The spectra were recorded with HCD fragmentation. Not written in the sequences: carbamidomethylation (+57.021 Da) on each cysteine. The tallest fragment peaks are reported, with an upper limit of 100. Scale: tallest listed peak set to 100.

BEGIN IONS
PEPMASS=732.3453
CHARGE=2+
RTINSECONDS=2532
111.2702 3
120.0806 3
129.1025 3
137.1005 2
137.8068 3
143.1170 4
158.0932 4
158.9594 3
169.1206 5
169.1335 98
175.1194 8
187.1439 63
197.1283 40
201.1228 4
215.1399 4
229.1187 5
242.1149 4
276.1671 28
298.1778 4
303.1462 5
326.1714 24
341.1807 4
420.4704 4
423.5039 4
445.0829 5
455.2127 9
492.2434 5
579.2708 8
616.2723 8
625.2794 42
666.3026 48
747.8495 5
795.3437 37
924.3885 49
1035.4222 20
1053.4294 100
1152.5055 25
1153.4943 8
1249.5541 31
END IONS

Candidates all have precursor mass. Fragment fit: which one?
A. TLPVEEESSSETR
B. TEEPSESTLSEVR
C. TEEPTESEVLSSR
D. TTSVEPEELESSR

It's A: TLPVEEESSSETR. Count of matched b and y ions: 12 for A, 1 for B, 1 for C and 1 for D.

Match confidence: 0.99
Assignments: [(158.0932, "y1-NH3"), (175.1194, "y1"), (187.1439, "a2"), (197.1283, "b2-H2O"), (201.1228, "VE-CO internal"), (215.1399, "b2"), (229.1187, "VE internal"), (276.1671, "y2"), (326.1714, "PVE internal"), (455.2127, "PVEE internal"), (492.2434, "y4"), (579.2708, "y5"), (616.2723, "y11-H2O²⁺"), (625.2794, "y11²⁺"), (666.3026, "y6"), (795.3437, "y7"), (924.3885, "y8"), (1035.4222, "y9-H2O"), (1053.4294, "y9"), (1152.5055, "y10"), (1249.5541, "y11")]